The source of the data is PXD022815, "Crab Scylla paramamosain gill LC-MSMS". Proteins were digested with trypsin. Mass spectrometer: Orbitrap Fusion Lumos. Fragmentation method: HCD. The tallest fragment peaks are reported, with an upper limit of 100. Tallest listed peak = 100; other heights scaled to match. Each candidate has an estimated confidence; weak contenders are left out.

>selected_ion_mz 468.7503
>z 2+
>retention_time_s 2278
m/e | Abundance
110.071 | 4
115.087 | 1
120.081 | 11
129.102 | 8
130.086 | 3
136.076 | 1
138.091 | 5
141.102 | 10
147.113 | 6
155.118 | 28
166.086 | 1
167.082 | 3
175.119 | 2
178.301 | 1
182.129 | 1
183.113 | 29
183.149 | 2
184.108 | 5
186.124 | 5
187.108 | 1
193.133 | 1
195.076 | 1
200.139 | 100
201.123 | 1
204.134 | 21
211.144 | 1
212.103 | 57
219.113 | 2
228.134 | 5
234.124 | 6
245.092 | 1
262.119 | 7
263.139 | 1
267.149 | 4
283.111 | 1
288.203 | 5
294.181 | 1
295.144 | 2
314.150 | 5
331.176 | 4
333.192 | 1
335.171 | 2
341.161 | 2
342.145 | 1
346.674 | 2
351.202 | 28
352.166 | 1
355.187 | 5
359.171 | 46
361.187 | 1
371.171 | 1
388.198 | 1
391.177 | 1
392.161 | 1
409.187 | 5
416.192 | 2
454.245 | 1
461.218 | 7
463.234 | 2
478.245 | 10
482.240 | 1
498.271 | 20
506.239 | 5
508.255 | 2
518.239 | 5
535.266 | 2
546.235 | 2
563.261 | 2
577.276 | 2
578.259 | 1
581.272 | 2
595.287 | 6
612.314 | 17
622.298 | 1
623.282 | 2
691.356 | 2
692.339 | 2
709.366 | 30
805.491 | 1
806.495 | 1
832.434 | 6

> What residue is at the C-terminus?
Lysine, K.

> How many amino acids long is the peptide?
8 residues in total.

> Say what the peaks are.
y1 147.113; y2 204.134; y3 351.202; y4 498.271; y5 612.314; y6 709.366; y6²⁺ 355.187; b2 228.134; y1-H2O 129.102; y1-NH3 130.086; y2-H2O 186.124; y2-NH3 187.108; y3-H2O 333.192; y5-NH3 595.287; y6-NH3 692.339; y6-NH3²⁺ 346.674; a2 200.139; internal LP-CO 183.149; internal PN-CO 184.108; internal LP 211.144; internal PN 212.103; internal NF-CO 234.124; internal NF 262.119; internal FF-CO 267.149; internal FF 295.144; internal FFG 352.166; internal PNF 359.171; internal NFF 409.187; internal PNFF 506.239; internal PNFFG 563.261; imm(F) 120.081

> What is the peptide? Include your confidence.
NLPNFFGK (0.99)

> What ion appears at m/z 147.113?
The m/z 147.113 peak is y1, meaning the last residue (K), charge 1+.

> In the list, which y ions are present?
y1, y2, y3, y4, y5 and y6.